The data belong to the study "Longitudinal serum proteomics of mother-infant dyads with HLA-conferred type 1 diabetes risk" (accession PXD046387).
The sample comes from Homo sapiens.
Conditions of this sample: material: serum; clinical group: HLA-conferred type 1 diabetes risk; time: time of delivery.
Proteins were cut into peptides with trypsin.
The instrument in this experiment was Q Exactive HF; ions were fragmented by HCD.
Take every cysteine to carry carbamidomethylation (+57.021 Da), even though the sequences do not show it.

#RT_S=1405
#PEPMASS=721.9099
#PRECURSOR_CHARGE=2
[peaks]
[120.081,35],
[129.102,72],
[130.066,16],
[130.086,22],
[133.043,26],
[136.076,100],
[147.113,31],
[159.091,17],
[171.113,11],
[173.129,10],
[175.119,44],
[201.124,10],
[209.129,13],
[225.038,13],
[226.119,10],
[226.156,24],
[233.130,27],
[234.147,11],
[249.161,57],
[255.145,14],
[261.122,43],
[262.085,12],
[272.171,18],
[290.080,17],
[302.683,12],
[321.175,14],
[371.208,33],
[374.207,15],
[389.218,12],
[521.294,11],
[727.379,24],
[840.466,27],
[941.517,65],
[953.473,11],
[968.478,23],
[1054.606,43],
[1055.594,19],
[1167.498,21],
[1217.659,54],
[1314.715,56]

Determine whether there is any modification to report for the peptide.
The answer is no.

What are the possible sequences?
KPYITINNLNPR - confident

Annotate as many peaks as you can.
imm(Y) (136.076) | y1 (175.119) | b2-17 (209.129) | b2 (226.156) | int(PY-28) (233.130) | y2-17 (255.145) | int(PY) (261.122) | y2 (272.171) | b3-18 (371.208) | int(PYI) (374.207) | b3 (389.218) | y6 (727.379) | y7 (840.466) | y8 (941.517) | y9 (1054.606) | y10 (1217.659) | y11 (1314.715)

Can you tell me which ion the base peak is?
The peak at m/z 136.076 is the ion imm(Y), which here means the immonium ion of tyrosine.

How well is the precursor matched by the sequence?
We calculate m/z 721.9094, so the error is +0.8 ppm.